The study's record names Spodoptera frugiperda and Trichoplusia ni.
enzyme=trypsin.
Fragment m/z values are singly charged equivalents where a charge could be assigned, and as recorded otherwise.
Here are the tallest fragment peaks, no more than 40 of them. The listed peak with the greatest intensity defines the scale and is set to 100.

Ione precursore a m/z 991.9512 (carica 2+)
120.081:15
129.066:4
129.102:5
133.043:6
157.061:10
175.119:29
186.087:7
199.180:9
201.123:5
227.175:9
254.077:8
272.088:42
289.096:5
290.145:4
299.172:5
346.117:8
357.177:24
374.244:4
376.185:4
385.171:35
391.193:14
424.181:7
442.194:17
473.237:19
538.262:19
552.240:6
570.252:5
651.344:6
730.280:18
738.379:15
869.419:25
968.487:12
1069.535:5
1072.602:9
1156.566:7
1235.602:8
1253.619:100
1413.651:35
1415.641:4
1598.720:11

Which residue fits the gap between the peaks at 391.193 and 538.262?
Between the peaks lies a gap of 147.069, matching phenylalanine (F), for which the residue mass is 147.068.

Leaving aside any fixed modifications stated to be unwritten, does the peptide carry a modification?
Yes. Present: formylation on the N-terminus and carbamidomethylation on C6.

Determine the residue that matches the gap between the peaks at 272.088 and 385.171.
Observed difference: 113.083. Matching residue: leucine or isoleucine (L/I). Residue mass: 113.084.

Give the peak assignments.
- y1 +R, 175.119
- y2 +D, 290.145
- y3 +T, 391.193
- y4 +F, 538.262
- y5 +L, 651.344
- y6 +S, 738.379
- y7 +M, 869.419
- y8 +V, 968.487
- y9 +T, 1069.535
- y10 +S, 1156.566
- y11 +P, 1253.619
- y12 +C(+57.02), 1413.651
- y14 +GQ, 1598.720
- b1 +(+27.99)-Q, 157.061
- b2 +D, 272.088
- b3 +L, 385.171
- b4 +G, 442.194
- b5 +Q, 570.252
- b6 +C(+57.02), 730.280
- y11-H2O, 1235.602
- b2-H2O, 254.077
- b4-H2O, 424.181
- b5-H2O, 552.240
- a1, 129.066
- a3, 357.177
- internal GQ, 186.087
- internal TV, 201.123
- internal QC(+57.02), 289.096
- internal LGQ, 299.172
- internal GQC(+57.02), 346.117
- imm(F), 120.081
- imm(C(cam)), 133.043

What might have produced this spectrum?
(+27.99)-QDLGQC(+57.02)PSTVMSLFTDR
Chance of being right: 90%